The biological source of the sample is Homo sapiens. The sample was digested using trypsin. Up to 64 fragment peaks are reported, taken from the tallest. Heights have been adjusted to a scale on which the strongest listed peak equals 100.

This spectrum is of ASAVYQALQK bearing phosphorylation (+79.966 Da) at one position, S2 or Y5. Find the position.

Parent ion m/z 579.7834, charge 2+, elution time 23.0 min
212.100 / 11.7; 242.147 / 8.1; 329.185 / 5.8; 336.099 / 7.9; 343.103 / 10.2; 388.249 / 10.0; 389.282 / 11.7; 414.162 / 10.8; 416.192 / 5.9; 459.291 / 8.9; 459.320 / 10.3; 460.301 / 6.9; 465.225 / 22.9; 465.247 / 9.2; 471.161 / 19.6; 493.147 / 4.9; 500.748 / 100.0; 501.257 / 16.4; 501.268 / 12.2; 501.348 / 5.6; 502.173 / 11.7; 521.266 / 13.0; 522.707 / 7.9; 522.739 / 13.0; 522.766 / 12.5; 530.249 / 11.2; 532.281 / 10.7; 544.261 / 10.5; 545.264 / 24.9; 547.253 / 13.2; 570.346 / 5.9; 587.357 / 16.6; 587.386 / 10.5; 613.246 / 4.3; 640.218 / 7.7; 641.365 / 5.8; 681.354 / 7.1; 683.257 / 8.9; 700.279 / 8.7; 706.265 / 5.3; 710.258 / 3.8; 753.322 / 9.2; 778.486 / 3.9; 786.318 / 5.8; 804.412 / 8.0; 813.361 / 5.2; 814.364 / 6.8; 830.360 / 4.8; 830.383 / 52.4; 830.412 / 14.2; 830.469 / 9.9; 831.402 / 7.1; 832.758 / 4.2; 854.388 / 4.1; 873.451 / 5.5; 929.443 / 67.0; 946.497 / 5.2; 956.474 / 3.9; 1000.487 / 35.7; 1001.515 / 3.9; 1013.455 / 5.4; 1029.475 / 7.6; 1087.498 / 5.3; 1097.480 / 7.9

The signal assigned to y8^2 at 500.748, y6 at 830.383 and y7 at 929.443 is compatible with Y5 and not with S2. Y5 is the site: ASAVY[Phospho]QALQK.

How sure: 99%
What each peak is:
y3	388.249
y4	459.291
y5	587.357
y6	830.383
y7	929.443
y7^2	465.225
y8	1000.487
y8^2	500.748
y9	1087.498
y9^2	544.261
b4	329.185
b6	700.279
y6-17	813.361
b3-18	212.100
int. VY[Phospho]	343.103
int. VY[Phospho]Q	471.161